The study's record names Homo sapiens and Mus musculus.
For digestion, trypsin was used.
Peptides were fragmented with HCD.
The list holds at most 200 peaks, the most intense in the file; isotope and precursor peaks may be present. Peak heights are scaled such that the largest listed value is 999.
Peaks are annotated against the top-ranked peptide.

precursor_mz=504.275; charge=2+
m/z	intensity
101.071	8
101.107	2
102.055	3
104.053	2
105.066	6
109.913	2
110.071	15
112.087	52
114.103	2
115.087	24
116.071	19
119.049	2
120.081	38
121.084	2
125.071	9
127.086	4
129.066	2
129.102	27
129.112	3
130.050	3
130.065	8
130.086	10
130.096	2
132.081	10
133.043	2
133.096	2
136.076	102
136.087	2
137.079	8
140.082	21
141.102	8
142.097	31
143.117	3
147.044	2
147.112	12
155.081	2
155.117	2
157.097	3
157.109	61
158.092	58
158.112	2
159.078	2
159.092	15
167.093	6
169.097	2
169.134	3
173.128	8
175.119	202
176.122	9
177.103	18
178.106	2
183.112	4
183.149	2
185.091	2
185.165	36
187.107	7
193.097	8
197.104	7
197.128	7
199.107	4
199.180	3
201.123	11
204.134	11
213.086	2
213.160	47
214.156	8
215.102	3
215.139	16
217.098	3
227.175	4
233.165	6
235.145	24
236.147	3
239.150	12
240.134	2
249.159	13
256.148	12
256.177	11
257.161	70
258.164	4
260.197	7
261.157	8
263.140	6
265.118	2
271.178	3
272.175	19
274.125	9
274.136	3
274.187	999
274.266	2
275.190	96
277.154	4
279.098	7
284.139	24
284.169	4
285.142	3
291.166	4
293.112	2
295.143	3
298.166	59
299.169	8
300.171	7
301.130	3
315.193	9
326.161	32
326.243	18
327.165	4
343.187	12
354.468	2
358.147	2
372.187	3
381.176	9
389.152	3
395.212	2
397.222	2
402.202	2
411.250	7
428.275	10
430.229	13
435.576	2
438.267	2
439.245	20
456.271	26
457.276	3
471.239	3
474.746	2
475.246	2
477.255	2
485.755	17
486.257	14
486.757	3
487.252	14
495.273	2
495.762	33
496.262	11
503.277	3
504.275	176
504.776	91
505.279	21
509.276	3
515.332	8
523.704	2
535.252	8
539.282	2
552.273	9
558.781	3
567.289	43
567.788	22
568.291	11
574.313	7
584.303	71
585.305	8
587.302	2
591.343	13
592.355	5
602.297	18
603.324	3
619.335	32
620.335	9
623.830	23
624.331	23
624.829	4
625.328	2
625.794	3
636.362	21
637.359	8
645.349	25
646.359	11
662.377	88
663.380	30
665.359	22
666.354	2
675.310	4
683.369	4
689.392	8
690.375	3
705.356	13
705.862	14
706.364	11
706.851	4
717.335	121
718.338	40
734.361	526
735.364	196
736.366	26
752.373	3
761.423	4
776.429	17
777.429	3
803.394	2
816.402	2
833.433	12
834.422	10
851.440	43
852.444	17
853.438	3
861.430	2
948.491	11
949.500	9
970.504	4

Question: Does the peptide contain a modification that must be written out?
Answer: No.

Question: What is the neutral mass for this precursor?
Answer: Take the m/z, subtract 1.00728, multiply what remains by 2, and you get 1006.535 Da.

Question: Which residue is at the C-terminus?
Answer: Arginine, i.e. R.

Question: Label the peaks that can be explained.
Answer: 175.119 y1 +R | 274.187 y2 +V | 552.273 y4 +YD | 665.359 y5 +I | 851.440 y6 +W | 343.187 b2 +RW | 456.271 b3 +I | 619.335 b4 +Y | 734.361 b5 +D | 833.433 b6 +V | 157.109 y1-18 | 158.092 y1-17 | 256.177 y2-18 | 257.161 y2-17 | 372.187 y3-17 | 535.252 y4-17 | 834.422 y6-17 | 326.161 b2-17 | 439.245 b3-17 | 717.335 b5-17 | 816.402 b6-17 | 129.112 a1 | 315.193 a2 | 428.275 a3 | 591.343 a4 | 706.364 a5 | 495.273 prec-18^2 | 495.762 prec-17^2 | 504.275 prec^2 | 187.107 internal DV-28 | 215.102 internal DV | 249.159 internal IY-28 | 272.175 internal WI-28 | 277.154 internal IY | 279.098 internal YD | 300.171 internal WI | 112.087 imm(R-17) | 136.076 imm(Y) | 159.092 imm(W) | 137.079 imm(Y) 13C | 158.112 y1-18 13C | 176.122 y1 13C | 258.164 y2-17 13C | 275.190 y2 13C | 327.165 b2-17 13C | 457.276 b3 13C | 496.262 prec-17^2 13C | 504.776 prec^2 13C | 505.279 prec^2 13C2 | 620.335 b4 13C | 718.338 b5-17 13C | 735.364 b5 13C | 736.366 b5 13C2 | 852.444 y6 13C

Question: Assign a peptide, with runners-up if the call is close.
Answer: RWIYDVR (prob. 99%)

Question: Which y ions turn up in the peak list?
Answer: y1, y2, y4, y5 and y6.

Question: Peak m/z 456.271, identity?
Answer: m/z 456.271 is due to b3, that is, the first 3 residues (RWI), charge 1+.

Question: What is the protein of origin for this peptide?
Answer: Arrestin domain-containing protein 1 (Arrdc1, Q99KN1, Mus musculus), residues 214 to 220.

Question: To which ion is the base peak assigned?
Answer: m/z 274.187 corresponds to y2, i.e. the last 2 residues (VR), charge 1+.